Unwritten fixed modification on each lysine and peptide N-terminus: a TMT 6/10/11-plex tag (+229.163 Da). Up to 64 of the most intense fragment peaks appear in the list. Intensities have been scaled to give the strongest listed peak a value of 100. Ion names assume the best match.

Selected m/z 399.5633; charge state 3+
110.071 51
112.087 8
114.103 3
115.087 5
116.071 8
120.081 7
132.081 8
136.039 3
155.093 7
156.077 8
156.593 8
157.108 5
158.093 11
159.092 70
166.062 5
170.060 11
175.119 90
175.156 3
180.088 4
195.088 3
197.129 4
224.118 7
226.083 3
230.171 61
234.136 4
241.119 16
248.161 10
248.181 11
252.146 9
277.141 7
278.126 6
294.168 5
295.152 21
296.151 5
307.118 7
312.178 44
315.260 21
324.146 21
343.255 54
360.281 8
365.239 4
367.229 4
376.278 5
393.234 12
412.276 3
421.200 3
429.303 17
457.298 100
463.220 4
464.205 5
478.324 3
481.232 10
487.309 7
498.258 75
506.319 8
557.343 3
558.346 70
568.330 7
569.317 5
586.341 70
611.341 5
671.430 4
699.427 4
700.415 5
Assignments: y1 at 175.119, y2 at 312.178, y2²⁺ at 156.593, y3 at 498.258, y4 at 611.341, b1 at 343.255, b2 at 457.298, b3 at 586.341, b4 at 699.427, y1-H2O at 157.108, y1-NH3 at 158.093, y2-H2O at 294.168, y2-NH3 at 295.152, y3-NH3 at 481.232, y3-NH3²⁺ at 241.119, b3-H2O at 568.330, b3-NH3 at 569.317, a1 at 315.260, a2 at 429.303, a3 at 558.346, a4 at 671.430, internal-WH-CO at 296.151, internal-WH at 324.146, imm(H) at 110.071, imm(R-NH3) at 112.087, imm(W) at 159.092, intact tag at 230.171
Peptide call: LNEIWHR (99%)
Mods: only the fixed ones; Elemental formula: C52[13C]4H86N15[15N]O13; Monoisotopic mass: 1195.6665 Da; Bonds covered: 6 of 6; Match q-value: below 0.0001; Protein's organism: Homo sapiens; Precursor neutral mass: 1195.668 Da

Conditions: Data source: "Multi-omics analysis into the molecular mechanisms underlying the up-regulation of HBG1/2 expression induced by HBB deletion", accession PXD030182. The sample under study is from Homo sapiens. Sample details: strain: HUDEP2; material: cells; mixed conditions: wild type and HBB knockout. Cleavage enzyme: trypsin. Mass spectrometer: LTQ Orbitrap. Fragmentation method: HCD.